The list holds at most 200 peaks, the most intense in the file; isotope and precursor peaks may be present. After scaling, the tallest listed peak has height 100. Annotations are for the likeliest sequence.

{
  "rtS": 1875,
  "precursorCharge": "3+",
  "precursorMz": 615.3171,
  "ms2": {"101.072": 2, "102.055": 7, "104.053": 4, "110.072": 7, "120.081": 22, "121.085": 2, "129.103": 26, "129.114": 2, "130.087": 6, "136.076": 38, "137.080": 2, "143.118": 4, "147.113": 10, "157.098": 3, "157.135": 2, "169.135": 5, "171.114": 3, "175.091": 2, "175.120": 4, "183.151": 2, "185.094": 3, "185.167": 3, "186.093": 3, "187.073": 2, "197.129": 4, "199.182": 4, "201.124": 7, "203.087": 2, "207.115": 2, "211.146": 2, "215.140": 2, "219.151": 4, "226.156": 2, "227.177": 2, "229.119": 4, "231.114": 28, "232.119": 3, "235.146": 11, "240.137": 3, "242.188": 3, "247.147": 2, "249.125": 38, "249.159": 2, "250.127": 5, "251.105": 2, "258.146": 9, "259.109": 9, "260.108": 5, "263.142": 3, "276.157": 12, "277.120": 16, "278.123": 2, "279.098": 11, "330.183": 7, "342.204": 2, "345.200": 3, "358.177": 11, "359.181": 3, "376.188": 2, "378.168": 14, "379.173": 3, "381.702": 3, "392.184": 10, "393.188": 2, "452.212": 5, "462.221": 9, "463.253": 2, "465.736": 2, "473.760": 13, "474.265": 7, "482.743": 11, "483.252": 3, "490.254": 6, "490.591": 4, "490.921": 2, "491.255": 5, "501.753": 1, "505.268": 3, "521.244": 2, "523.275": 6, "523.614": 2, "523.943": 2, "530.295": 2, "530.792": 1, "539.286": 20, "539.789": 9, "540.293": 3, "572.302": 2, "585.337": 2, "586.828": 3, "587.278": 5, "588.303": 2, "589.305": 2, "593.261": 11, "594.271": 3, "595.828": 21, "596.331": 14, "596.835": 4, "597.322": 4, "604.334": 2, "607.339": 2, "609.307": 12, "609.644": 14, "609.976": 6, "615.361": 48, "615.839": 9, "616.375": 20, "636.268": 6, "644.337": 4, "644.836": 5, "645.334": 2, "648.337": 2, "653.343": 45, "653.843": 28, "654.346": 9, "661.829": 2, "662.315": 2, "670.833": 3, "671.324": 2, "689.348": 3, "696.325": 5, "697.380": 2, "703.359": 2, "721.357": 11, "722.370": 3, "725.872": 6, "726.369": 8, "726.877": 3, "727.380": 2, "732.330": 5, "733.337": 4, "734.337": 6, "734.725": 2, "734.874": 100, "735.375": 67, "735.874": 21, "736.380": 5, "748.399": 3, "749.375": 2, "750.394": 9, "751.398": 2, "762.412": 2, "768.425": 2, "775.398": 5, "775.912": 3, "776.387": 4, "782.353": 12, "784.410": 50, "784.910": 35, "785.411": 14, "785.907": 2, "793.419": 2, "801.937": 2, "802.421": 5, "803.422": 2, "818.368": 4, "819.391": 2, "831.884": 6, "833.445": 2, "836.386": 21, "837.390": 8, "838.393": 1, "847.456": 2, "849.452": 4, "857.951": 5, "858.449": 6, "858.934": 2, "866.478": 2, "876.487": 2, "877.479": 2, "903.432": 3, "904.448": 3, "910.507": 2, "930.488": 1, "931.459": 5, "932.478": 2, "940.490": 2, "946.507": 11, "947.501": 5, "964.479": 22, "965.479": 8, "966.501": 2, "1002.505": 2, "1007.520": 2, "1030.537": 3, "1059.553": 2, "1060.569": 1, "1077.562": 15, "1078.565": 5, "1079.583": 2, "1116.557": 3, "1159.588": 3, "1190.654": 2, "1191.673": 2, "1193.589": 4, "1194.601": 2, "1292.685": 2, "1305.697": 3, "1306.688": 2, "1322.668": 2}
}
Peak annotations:
  147.113 y1
  276.157 y2
  462.221 y4
  593.261 y5
  721.357 y6
  836.386 y7
  964.479 y8
  482.743 y8 2+
  1077.562 y9
  539.286 y9 2+
  1190.654 y10
  595.828 y10 2+
  653.343 y11 2+
  734.874 y12 2+
  490.254 y12 3+
  784.410 y13 2+
  523.275 y13 3+
  857.951 y14 2+
  572.302 y14 3+
  277.120 b2
  376.188 b3
  129.103 y1-H2O
  130.087 y1-NH3
  258.146 y2-H2O
  818.368 y7-H2O
  1059.553 y9-H2O
  586.828 y10-H2O 2+
  644.337 y11-H2O 2+
  725.872 y12-H2O 2+
  775.398 y13-H2O 2+
  259.109 b2-H2O
  358.177 b3-H2O
  521.244 b4-H2O
  636.268 b5-H2O
  102.055 a1
  249.125 a2
  609.307 precursor-H2O 3+
  187.073 internal-GE
  199.182 internal-IL-CO
  201.124 internal-DI-CO
  219.151 internal-FV-CO
  227.177 internal-IL
  229.119 internal-DI
  235.146 internal-VY-CO
  242.188 internal-LK
  247.147 internal-FV
  251.105 internal-YD-CO
  263.142 internal-VY
  279.098 internal-YD
  342.204 internal-DIL
  378.168 internal-VYD
  392.184 internal-YDI
  491.255 internal-VYDI
  505.268 internal-YDIL
  104.053 immonium M
  120.081 immonium F
  136.076 immonium Y
  121.085 immonium F isotope
  137.080 immonium Y isotope
  250.127 a2 isotope
  278.123 b2 isotope
  359.181 b3-H2O isotope
  379.173 internal-VYD isotope
  393.188 internal-YDI isotope
  490.591 y12 3+ isotope
  490.921 y12 3+ 2nd isotope
  523.614 y13 3+ isotope
  539.789 y9 2+ isotope
  540.293 y9 2+ 2nd isotope
  596.331 y10 2+ isotope
  596.835 y10 2+ 2nd isotope
  609.644 precursor-H2O 3+ isotope
  609.976 precursor-H2O 3+ 2nd isotope
  644.836 y11-H2O 2+ isotope
  645.334 y11-H2O 2+ 2nd isotope
  653.843 y11 2+ isotope
  654.346 y11 2+ 2nd isotope
  726.369 y12-H2O 2+ isotope
  726.877 y12-H2O 2+ 2nd isotope
  727.380 y12-H2O 2+ 3rd isotope
  735.375 y12 2+ isotope
  735.874 y12 2+ 2nd isotope
  736.380 y12 2+ 3rd isotope
  784.910 y13 2+ isotope
  785.411 y13 2+ 2nd isotope
  785.907 y13 2+ 3rd isotope
  837.390 y7 isotope
  838.393 y7 2nd isotope
  858.449 y14 2+ isotope
  965.479 y8 isotope
  1078.565 y9 isotope
Call: EFVYDILKDKMGEEK
Confidence in the match: 99%
Lower-ranked matches: -
Modified residues: none
Calculated monoisotopic mass: 1842.9074 Da
Backbone bonds with an ion: 13 of 14
From protein: ClpP class serine protease (MMP0023, Q6M194)
Protein's organism: Methanococcus maripaludis
Measured neutral mass: 1842.929 Da
Order not fixed by the main ion series: G12-E13

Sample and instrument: The study covers Nitratidesulfovibrio vulgaris str. Hildenborough and Methanococcus maripaludis S2. Experimental condition: material: whole cells; medium: CCMA medium, anaerobic, 37 °C; time: stationary phase. The digestion used trypsin. Run on Orbitrap Exploris 480, fragmented with HCD.